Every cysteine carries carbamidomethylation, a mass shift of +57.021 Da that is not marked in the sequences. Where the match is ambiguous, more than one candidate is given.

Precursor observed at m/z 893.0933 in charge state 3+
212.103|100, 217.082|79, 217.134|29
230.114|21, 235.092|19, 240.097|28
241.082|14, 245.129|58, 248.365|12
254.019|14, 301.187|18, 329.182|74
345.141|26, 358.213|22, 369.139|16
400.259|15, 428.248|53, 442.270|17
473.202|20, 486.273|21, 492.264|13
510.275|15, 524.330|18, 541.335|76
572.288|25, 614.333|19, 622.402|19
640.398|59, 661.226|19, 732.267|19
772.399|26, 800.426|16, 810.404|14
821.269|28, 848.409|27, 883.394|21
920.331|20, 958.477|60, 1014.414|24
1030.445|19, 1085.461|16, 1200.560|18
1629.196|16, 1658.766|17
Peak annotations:
ion	m/z
b(3)-H2O	212.10
y(2)-H2O	217.08
b(6)	541.34
b(4)	329.18
b(7)	640.40
internal PF	245.13
b(5)	428.25
internal PF-CO	217.13
y(7)	848.41
y(3)-H2O	345.14
internal PFI	358.21
b(3)	230.11
y(4)-H2O	473.20
y(2)	235.09
b(7)-H2O	622.40
internal PMDGME	661.23
a(4)	301.19
b(12)	1200.56
b(8)	800.43
Interpretation: GTAVVLVCPMDGMEAIANPFIQQES [good]
Modifications: only the fixed ones
Elemental formula: C115H185N29O38S3
Mass error: -0.6 ppm
Matched intensity: 60%
Backbone bonds with an ion: 9 of 24
Organism: Nematostella vectensis

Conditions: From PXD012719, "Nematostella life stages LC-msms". The sample is from Nematostella vectensis. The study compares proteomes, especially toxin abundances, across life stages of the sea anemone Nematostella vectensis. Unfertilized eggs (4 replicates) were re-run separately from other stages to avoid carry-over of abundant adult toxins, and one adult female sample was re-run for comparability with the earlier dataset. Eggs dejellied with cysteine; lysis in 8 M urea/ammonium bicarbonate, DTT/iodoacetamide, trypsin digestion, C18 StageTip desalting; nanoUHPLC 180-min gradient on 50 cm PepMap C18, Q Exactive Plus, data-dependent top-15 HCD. The protease used was trypsin. Charge deconvolution was applied to those fragments whose charge was readable.